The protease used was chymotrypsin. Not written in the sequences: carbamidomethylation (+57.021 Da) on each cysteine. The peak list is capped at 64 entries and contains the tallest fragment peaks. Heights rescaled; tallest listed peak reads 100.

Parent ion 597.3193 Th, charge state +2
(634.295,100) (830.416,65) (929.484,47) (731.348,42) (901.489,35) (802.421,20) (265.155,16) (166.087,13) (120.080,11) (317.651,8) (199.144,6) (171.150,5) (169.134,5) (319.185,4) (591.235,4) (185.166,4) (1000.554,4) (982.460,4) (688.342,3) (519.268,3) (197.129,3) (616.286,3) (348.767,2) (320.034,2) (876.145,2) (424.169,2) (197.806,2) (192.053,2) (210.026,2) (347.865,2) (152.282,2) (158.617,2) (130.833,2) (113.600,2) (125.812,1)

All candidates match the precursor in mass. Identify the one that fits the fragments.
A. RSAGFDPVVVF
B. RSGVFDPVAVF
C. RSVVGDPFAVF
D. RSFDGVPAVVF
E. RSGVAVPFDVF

A, sequence RSAGFDPVVVF.

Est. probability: 0.99
Annotation:
ion	m/z
b6	634.295
b8	830.416
b9	929.484
b7	731.348
a9	901.489
a8	802.421
y2	265.155
y1	166.087
imm F	120.080
b6++	317.651
VV internal	199.144
VV-CO internal	171.150
PV-CO internal	169.134
b5	519.268
PV internal	197.129
b6-H2O	616.286